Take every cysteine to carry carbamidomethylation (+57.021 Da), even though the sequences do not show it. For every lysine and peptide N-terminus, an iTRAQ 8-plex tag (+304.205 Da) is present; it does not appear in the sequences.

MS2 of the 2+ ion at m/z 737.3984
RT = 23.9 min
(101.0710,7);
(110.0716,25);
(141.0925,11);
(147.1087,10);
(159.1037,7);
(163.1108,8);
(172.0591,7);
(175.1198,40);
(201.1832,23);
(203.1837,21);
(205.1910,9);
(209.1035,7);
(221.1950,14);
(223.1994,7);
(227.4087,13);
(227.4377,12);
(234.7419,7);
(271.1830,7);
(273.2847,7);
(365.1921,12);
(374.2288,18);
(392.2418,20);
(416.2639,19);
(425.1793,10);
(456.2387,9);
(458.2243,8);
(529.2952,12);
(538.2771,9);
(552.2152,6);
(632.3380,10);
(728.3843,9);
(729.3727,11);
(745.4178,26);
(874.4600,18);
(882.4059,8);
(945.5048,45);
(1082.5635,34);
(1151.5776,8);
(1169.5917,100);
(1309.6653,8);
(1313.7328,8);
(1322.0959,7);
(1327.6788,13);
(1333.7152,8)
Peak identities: 101.07: imm. Q | 110.07: imm. H | 175.12: y1 | 209.10: int HA | 392.24: b1 | 416.26: y3 | 458.22: int LSEQ | 529.30: b2 | 632.34: y5 | 728.38: precursor-H2O^2 | 729.37: b4 | 745.42: y6 | 874.46: y7 | 945.50: y8 | 1082.56: y9 | 1169.59: b8-NH3
Proposed peptide: SHAELSEQIR [confident, 99%]
Elemental formula: C55[13C]7H104N19[15N]O21; Bond coverage: 7 of 9; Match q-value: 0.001; Observed mass: 1472.782 Da; Order not fixed by the main ion series: S6-E7, Q8-I9

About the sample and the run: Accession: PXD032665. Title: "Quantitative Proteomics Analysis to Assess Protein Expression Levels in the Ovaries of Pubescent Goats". Species sampled: Capra hircus. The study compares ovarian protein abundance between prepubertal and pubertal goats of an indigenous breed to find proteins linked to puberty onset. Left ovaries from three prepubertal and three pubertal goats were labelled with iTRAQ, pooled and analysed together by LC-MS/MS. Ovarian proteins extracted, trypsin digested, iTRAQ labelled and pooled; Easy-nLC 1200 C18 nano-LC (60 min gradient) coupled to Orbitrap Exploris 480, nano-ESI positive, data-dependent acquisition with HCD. Experimental condition: strain: Anhui white goat; material: ovary; itraq mix: prepubertal and pubertal ovaries. The proteins were cleaved with trypsin.